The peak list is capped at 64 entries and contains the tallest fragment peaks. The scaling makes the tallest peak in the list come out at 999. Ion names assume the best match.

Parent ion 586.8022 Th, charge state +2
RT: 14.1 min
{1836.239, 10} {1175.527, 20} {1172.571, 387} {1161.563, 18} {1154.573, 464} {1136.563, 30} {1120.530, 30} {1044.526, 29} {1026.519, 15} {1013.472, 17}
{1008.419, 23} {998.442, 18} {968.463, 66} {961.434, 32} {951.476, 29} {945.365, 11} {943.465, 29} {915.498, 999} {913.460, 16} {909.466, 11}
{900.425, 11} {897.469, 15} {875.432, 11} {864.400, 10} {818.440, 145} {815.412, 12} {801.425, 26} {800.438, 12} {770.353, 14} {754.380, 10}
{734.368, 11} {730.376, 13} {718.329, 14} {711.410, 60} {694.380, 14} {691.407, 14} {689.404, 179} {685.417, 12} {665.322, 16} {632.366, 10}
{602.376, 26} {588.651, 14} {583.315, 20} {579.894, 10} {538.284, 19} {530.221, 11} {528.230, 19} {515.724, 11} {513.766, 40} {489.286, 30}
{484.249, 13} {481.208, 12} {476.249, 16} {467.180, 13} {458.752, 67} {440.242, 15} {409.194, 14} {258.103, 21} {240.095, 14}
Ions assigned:
- 489.286: y3 +RKW
- 602.376: y4 +I
- 689.404: y5 +S
- 818.440: y6 +E
- 915.498: y7 +P
- 1044.526: y8 +E
- 258.103: b2 +QE
- 800.438: y6-H2O
- 801.425: y6-NH3
- 897.469: y7-H2O
- 1026.519: y8-H2O
- 513.766: y8-H2O++
- 240.095: b2-H2O
- 467.180: b4-NH3
- 951.476: b8-NH3
- 476.249: b8-NH3++
- 583.315: int PESIR
- 711.410: int PESIRK
Matches:
1. QEPESIRKW (confident, 99%)
Formula: C52H81N15O16
Error: -7.4 ppm
Matched intensity: 52%
Bond coverage: 6 of 8
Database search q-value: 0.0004
From protein: Clathrin light chain B (CLTB, P09497)
Position in protein: 98-106
Taxon: Homo sapiens
Measured neutral mass: 1171.590 Da
Order taken from the database: R7-W9

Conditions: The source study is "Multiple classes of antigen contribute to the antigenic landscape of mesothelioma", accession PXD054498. The sample was taken from Homo sapiens. The sample: material: pleural effusion cells; clinical group: epithelioid malignant pleural mesothelioma; extract: HLA class I peptides (W6/32 immunoprecipitation). The peptides were not produced by a protease digestion step. Instrument for these spectra: Bruker Daltonics timsTOF series.